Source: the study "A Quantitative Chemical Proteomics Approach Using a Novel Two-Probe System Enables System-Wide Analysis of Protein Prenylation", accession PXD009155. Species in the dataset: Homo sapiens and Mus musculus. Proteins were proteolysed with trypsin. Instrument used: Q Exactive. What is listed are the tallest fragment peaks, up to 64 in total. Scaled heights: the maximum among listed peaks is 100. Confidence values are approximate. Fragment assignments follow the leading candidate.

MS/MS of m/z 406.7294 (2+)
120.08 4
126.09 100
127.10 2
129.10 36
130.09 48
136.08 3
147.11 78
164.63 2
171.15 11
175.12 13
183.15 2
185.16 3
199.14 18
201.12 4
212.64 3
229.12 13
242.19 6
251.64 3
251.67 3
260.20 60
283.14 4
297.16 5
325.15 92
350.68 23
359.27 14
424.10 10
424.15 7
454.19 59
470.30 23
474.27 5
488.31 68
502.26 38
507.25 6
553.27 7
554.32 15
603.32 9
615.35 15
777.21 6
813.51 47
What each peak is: 147.11 = y1, 260.20 = y2, 359.27 = y3, 488.31 = y4, 325.15 = b3, 454.19 = b4, 553.27 = b5, 129.10 = y1-H2O, 130.09 = y1-NH3, 242.19 = y2-H2O, 470.30 = y4-H2O, 297.16 = a3, 201.12 = internal EV-CO, 229.12 = internal EV
Candidate: [Gln->pyro-Glu]-QVNEVLK
Estimated probability: 0.98
Formula: C36H61N9O12 | Intensity explained: 60% | Backbone bonds with an ion: 4 of 6 | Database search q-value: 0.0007 | Measured neutral mass: 811.444 Da | Order not fixed by the main ion series: Q1-N3